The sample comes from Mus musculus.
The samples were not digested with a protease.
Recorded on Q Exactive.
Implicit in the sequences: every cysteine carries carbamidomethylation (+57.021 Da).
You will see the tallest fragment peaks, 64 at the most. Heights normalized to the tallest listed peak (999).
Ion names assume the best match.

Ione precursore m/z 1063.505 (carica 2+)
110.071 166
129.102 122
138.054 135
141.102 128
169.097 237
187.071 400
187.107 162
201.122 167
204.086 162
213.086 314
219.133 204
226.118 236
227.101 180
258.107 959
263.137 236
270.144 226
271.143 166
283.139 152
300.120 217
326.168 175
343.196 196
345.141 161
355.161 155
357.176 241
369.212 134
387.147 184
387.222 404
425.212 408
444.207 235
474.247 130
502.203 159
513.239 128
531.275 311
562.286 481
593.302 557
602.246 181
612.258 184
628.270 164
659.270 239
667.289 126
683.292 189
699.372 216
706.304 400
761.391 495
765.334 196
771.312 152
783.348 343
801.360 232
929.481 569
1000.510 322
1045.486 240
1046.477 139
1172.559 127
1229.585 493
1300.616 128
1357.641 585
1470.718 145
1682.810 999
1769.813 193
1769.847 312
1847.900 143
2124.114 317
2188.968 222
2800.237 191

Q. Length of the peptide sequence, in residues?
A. 24 residues in total.

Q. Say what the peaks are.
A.
immonium H 110.07
int. AP-CO 141.10
int. AP 169.10
b2 187.07
int. VS 187.11
int. PD 213.09
b3 258.11
int. SPD 300.12
int. PDL 326.17
int. DAPA 355.16
b4 357.18
y4 425.21
b5 444.21
int. PAPAH 474.25
y6 593.30
y8 761.39
y10 929.48
y11 1000.51
y13 1172.56
y14 1229.59
y15 1300.62
y16 1357.64
y17 1470.72
y19 1682.81
y20 1769.85

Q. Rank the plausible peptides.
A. DAAVSPDLGAGGDAPAPAPAPAHT (prob. 90%)

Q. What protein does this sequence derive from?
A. Diacylglycerol O-acyltransferase 1 (Dgat1, Q9Z2A7), residues 36 to 59.